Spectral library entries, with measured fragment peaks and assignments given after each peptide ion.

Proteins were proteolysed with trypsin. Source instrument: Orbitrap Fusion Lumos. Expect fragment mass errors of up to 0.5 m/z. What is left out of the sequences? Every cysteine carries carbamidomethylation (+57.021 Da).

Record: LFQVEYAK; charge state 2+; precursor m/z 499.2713
737.46 (100.0) y6
884.48 (62.3) y7
720.39 (52.8) y6-NH3
609.40 (46.6) y5
233.26 (44.8) a2
510.31 (21.1) y4
719.47 (18.1) y6-H2O
381.32 (15.6) y3
360.44 (12.5) y6-H2O 2+
261.25 (10.6) b2
276.23 (7.5)
389.34 (7.4) b3
492.35 (7.4) y4-H2O
442.77 (7.3) y7 2+
591.29 (6.7)
849.40 (6.3)
434.50 (6.2)
503.31 (5.9)
486.43 (5.3)
357.28 (5.2)
218.32 (5.1) y2
573.37 (4.7)
520.33 (4.6)
392.23 (3.5)
340.25 (3.3)
481.44 (3.3)
490.13 (3.2)
463.30 (3.1)
541.55 (3.1)
369.42 (3.0) y6 2+
475.30 (3.0)
636.18 (2.7)
200.28 (2.6) y2-H2O
574.43 (2.5)
667.37 (2.4)
477.44 (2.4)
502.36 (2.4)
692.53 (2.4)
639.45 (2.4)
627.40 (2.4)
Estimated confidence: 0.99

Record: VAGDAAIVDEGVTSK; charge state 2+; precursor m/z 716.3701
834.51 (100.0) y8
947.57 (83.2) y9
1018.57 (74.0) y10
1261.68 (60.4) y13
1183.58 (43.9)
735.45 (40.1) y7
1089.63 (32.9) y11
1054.52 (28.3)
386.27 (26.0) a5
620.44 (20.2) y6
983.52 (19.9)
1332.76 (19.2) y14
820.48 (18.3)
485.35 (15.2) b6
315.25 (15.1) a4
1155.60 (14.5)
1204.67 (13.6) y12
960.71 (13.2)
491.39 (13.1) y5
707.18 (13.1)
343.30 (12.3) b4
1026.54 (11.8)
335.29 (10.4) y3
598.40 (10.4) b7
499.31 (10.2)
171.23 (10.0) b2
244.18 (9.7)
249.19 (9.5)
778.69 (9.0)
414.28 (8.5) b5
911.24 (8.4)
369.29 (8.3)
847.65 (8.1)
814.71 (7.4)
698.45 (7.1)
440.33 (7.0)
600.52 (6.7)
846.85 (6.6)
955.51 (6.3)
457.34 (6.2) a6
Estimated confidence: 0.99

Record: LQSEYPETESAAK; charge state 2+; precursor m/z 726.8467
1211.59 (100.0) y11
832.42 (83.4) y8
995.52 (32.9) y9
242.17 (16.5) b2
1124.52 (15.4) y10
709.29 (10.4)
661.53 (8.6) y12-H2O 2+
717.64 (8.0) precursor-H2O 2+
606.33 (7.8)
686.30 (7.1)
1193.57 (6.8) y11-H2O
1322.66 (6.6) y12-NH3
619.54 (6.6)
225.12 (6.4) b2-NH3
634.53 (5.3)
1106.65 (5.2) y10-H2O
703.44 (4.9)
329.27 (4.6) b3
376.31 (4.5) y4
735.46 (4.5) y7
597.16 (4.4)
976.53 (4.4)
505.30 (4.2) y5
699.65 (4.2)
458.23 (4.2) b4
652.53 (4.1)
814.44 (4.0) y8-H2O
1177.66 (3.9)
440.25 (3.8) b4-H2O
674.56 (3.8)
380.20 (3.8)
646.12 (3.6)
593.39 (3.4) a5
707.21 (3.4)
328.17 (3.3)
416.54 (3.3)
175.18 (3.0)
508.29 (2.9)
668.44 (2.8)
1065.48 (2.7)
Estimated confidence: 0.99